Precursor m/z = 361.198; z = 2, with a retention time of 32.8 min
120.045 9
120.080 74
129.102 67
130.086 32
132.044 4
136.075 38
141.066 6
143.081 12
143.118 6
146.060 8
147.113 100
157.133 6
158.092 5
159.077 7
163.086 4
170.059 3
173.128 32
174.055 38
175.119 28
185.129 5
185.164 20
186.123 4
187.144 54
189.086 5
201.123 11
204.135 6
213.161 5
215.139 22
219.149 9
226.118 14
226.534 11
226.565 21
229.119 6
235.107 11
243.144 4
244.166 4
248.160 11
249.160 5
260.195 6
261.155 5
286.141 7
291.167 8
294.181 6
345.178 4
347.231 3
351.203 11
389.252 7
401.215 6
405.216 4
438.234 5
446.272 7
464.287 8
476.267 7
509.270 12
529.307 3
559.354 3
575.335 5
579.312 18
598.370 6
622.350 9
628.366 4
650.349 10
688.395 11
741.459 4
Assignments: 147.113 y1 | 294.181 y2 | 351.203 y3 | 464.287 y4 | 579.312 y5 | 650.349 y6 | 143.081 b2 | 129.102 y1-H2O | 130.086 y1-NH3 | 286.141 internal-DLG | 120.080 imm F
First choice: AADLGFK (99%)
Modified residues: none | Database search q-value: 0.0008 | Protein match: Hydrogenase, Fe-only (Ferpe_0292, H9UA90) | Protein's organism: Fervidobacterium pennivorans | Observed mass: 720.381 Da

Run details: Species: Fervidobacterium pennivorans DSM 9078. The study asks which enzymes the thermophilic anaerobe Fervidobacterium pennivorans DSM 9078 uses to degrade chicken feather keratin. Cells were grown with feather or glucose as the sole carbon source, and both the cellular proteome and the exoproteome were analysed by label-free shotgun proteomics. The sample: strain: DSM 9078; genome: CP003260. The protease used was trypsin. The experiment used Orbitrap Exploris 480 as its mass spectrometer.